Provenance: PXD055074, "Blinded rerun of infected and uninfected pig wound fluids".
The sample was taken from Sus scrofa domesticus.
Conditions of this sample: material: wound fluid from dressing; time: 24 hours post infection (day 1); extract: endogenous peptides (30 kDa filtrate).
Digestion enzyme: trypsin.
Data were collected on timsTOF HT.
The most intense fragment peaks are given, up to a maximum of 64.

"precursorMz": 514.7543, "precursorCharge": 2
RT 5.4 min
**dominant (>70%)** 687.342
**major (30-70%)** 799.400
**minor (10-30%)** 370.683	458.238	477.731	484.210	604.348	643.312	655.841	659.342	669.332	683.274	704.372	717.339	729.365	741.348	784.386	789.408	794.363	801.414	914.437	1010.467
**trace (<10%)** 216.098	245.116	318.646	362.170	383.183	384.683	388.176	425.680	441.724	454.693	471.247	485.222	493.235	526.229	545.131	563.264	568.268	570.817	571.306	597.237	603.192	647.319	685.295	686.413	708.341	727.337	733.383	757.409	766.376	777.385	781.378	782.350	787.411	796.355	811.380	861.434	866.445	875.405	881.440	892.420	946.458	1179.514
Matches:
1) TQARETPPE [95%]
Modified residues: none
Formula: C42H69N13O17
Precursor error: +0.6 ppm
Intensity explained: 28%
Cleavages seen: 4 of 8
Neutral mass: 1027.494 Da
Peptide ends: one end was not made by the enzyme
Residues the ladder does not order: T1-Q2, A3-T6
Assignments: 245.116 [y2], 799.400 [y7], 687.342 [b6], 784.386 [b7], 881.440 [b8], 781.378 [y7-H2O], 669.332 [b6-H2O], 766.376 [b7-H2O], 458.238 [int. ARET]